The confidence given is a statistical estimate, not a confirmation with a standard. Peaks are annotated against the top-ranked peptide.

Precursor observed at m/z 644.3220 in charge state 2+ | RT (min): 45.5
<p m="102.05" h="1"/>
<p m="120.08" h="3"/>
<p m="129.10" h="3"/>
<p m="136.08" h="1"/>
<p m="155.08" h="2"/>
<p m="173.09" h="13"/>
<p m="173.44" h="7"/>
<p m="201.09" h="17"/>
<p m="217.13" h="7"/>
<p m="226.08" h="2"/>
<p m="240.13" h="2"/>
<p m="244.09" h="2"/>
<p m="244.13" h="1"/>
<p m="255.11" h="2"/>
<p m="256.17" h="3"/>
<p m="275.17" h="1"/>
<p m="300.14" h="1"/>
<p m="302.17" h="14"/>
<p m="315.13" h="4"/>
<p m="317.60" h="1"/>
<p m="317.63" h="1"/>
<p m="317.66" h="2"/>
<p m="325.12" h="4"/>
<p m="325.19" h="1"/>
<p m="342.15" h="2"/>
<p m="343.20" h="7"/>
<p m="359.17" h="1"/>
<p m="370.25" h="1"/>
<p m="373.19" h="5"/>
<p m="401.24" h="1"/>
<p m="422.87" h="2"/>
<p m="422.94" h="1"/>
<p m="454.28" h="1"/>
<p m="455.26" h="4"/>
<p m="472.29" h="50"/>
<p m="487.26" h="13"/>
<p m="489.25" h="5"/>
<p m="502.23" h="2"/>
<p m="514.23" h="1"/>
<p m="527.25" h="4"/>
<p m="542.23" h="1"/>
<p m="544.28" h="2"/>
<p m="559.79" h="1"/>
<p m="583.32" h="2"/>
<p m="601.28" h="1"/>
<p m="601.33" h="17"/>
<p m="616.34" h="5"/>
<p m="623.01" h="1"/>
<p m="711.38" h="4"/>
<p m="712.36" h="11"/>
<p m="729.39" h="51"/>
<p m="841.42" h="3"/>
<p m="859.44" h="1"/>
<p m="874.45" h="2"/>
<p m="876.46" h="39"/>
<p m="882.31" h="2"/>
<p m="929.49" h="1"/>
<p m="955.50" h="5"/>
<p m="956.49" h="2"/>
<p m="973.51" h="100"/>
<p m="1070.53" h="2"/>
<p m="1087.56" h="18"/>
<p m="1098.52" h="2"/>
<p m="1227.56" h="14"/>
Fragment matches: y4 (472.29), y5 (601.33), y6 (729.39), y7 (876.46), y8 (973.51), y8++ (487.26), y9 (1087.56), y9++ (544.28), b2 (201.09), b3 (315.13), y4-H2O (454.28), y4-NH3 (455.26), y5-H2O (583.32), y6-H2O (711.38), y6-NH3 (712.36), y8-H2O (955.50), y8-NH3 (956.49), y9-NH3 (1070.53), b5-NH3 (542.23), a2 (173.09), int. EN-H2O (226.08), int. EN (244.09), int. NPF (359.17), int. PFQ (373.19), int. PFQE (502.23), immonium E (102.05), immonium F (120.08)
Proposed peptide: AENPFQEPRTV (prob. 99%)
Mods: none
Chemical formula: C56H86N16O19
Calculated monoisotopic mass: 1286.6255 Da
Intensity explained: 76%
Bond coverage: 6 of 10
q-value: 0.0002
Protein's organism: Homo sapiens
Residues the ladder does not order: A1-E2, P8-V11

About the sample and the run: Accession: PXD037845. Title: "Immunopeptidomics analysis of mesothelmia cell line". Taxonomy: Homo sapiens. The peptides were not produced by a protease digestion step. The spectra were recorded on Orbitrap Fusion.